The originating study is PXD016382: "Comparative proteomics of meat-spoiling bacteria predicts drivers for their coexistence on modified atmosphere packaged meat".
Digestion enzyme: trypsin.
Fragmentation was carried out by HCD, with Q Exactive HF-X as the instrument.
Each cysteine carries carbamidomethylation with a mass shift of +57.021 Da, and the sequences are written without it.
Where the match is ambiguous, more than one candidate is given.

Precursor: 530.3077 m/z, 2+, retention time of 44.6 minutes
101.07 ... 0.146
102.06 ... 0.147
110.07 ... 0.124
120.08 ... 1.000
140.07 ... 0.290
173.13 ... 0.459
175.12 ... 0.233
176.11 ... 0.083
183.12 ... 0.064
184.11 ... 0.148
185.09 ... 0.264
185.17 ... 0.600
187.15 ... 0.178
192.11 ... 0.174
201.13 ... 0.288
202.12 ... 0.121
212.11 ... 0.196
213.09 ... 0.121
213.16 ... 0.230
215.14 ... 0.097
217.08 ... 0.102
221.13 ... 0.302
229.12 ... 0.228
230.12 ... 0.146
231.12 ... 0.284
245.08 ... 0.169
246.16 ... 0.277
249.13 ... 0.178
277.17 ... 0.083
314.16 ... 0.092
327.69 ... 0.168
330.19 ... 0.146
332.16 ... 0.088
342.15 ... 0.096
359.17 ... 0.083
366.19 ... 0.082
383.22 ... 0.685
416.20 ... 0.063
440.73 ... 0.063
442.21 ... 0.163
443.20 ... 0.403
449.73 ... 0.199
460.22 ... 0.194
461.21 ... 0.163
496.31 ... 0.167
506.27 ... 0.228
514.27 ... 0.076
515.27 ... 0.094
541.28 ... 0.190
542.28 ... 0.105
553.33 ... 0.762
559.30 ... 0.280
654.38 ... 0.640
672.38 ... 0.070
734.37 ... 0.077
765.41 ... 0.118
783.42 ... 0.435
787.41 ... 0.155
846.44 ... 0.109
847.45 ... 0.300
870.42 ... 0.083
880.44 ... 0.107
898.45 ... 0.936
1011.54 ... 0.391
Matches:
- IVLETLEDK, 0.85
- none of these, 0.15
Mods: none | Calculated mass: 1058.5859 Da | Precursor error: +14.1 ppm | Backbone bonds with an ion: 2 of 8 | Protein match: Ribonuclease J (rnjB, A0A1D2KR52) | Organism: Brochothrix thermosphacta | Stretches of unproven order: I1-V2, E4-K9
Matched peaks: {"a2": 185.17, "b2": 213.16, "y6-NH3++": 359.17, "y6": 734.37, "y7": 847.45}